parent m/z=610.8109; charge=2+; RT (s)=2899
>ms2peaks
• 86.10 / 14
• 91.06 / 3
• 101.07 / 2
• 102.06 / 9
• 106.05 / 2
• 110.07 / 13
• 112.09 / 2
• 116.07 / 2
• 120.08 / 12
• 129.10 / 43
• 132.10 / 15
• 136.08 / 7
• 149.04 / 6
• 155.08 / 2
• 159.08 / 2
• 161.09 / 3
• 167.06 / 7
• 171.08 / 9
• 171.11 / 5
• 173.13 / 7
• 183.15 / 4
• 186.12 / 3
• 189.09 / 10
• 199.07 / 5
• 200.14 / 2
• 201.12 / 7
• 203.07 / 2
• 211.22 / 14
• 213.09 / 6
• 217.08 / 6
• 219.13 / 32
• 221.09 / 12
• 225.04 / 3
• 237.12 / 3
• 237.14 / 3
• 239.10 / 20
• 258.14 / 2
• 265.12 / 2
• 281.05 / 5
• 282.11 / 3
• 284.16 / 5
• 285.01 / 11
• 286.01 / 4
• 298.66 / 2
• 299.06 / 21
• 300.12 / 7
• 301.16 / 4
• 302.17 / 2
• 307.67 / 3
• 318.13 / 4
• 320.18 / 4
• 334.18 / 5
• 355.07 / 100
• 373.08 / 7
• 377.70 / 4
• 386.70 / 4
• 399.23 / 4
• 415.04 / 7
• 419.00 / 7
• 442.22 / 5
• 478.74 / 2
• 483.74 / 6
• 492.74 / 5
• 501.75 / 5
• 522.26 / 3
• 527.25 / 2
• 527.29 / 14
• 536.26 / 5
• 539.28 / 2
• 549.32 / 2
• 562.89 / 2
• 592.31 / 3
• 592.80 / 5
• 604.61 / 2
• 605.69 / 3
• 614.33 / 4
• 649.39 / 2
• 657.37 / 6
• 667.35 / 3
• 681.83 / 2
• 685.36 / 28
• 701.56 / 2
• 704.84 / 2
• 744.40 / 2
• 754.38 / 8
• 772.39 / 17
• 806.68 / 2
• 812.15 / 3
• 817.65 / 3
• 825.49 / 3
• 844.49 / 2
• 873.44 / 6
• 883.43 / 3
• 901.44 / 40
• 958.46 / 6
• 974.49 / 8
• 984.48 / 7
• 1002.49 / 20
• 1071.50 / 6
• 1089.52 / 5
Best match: RELQSASETSL - very strong, 99%
Elemental formula: C49H85N15O21
Calculated mass: 1219.6044 Da
Intensity explained: 41%
Backbone bonds with an ion: 8 of 10
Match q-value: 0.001
Source protein: Chromodomain-helicase-DNA-binding protein 9 (CHD9, Q3L8U1)
Protein positions: 2387-2397
Organism: Homo sapiens
Residues the ladder does not order: R1-L3
Identified fragments: b8 = 901.44; y2 = 219.13; b6 = 685.36; b9 = 1002.49; b7 = 772.39; y1 = 132.10; Imm-L/I = 86.10; b4 = 527.29; Imm-E = 102.06; b7-18 = 754.38; a9 = 974.49; int. SET-18 = 300.12; b9-18 = 984.48; y2-18 = 201.12; b10-18 = 1071.50; a6 = 657.37; a8 = 873.44; b10 = 1089.52; b8-18(2+) = 442.22; y5 = 536.26; b6-18(2+) = 334.18; b9(2+) = 501.75; b9-18(2+) = 492.74; int. SET = 318.13; b7-18(2+) = 377.70; b3 = 399.23; b5 = 614.33; y3 = 320.18; b7(2+) = 386.70; b5(2+) = 307.67; b6-18 = 667.35; b8-18 = 883.43; y3-18 = 302.17; Imm-R-17 = 112.09; a7 = 744.40; Imm-Q = 101.07; b5-18(2+) = 298.66

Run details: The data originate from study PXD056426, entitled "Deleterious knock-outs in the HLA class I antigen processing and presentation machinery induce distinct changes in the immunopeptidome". The biological material was derived from Homo sapiens. Sample details: strain: HAP1; material: cultured cells; extract: HLA class I immunopeptides (W6/32 immunoprecipitation). Was there a digestion step? No, the peptides were measured without protease treatment. Which instrument and fragmentation? Q Exactive HF and HCD.